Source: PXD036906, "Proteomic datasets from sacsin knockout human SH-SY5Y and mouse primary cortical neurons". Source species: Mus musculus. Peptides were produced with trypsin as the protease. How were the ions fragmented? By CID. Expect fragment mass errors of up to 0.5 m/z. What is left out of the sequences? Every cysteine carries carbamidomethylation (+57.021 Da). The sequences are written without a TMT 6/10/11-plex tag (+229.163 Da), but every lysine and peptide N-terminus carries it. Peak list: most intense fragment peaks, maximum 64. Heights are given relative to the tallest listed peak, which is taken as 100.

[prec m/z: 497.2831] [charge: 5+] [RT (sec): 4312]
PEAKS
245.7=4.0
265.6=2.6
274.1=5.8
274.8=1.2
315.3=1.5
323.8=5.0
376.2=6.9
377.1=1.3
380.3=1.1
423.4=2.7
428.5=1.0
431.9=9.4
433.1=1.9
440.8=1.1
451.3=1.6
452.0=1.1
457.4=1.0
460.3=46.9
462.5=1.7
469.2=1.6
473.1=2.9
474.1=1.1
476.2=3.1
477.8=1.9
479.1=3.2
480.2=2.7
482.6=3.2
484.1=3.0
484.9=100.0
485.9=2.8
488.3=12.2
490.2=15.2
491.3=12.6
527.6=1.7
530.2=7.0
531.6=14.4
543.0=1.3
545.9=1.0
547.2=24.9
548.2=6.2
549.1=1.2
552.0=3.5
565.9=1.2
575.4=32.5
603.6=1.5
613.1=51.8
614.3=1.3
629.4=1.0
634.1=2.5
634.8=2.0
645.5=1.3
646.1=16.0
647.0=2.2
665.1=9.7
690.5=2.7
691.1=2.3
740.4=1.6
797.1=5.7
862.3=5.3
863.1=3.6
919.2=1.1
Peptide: ELRDHADSNIVIMLVGNK
ID confidence: very strong
Runners-up: n/a
Modifications: only the fixed ones
Theoretical neutral mass: 2481.3779 Da
Share of listed intensity explained: 46%
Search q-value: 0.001
Neutral mass: 2481.379 Da
Order taken from the database: E1-A6, D7-N9, I10-I12
Fragment matches: [(613.1, "b14(3+)"), (575.4, "b13(3+)"), (547.2, "y3"), (646.1, "y4 or b15(3+)"), (490.2, "y2"), (531.6, "b12(3+)"), (431.9, "b5-H2O(2+)"), (530.2, "y3-NH3"), (376.2, "y1"), (548.2, "y3 13C"), (274.1, "y3(2+)"), (797.1, "b12(2+)"), (323.8, "y4(2+)"), (245.7, "y2(2+)"), (476.2, "b6(2+)"), (473.1, "y2-NH3"), (634.1, "b9(2+)"), (377.1, "y1 13C"), (474.1, "y2-NH3 13C")]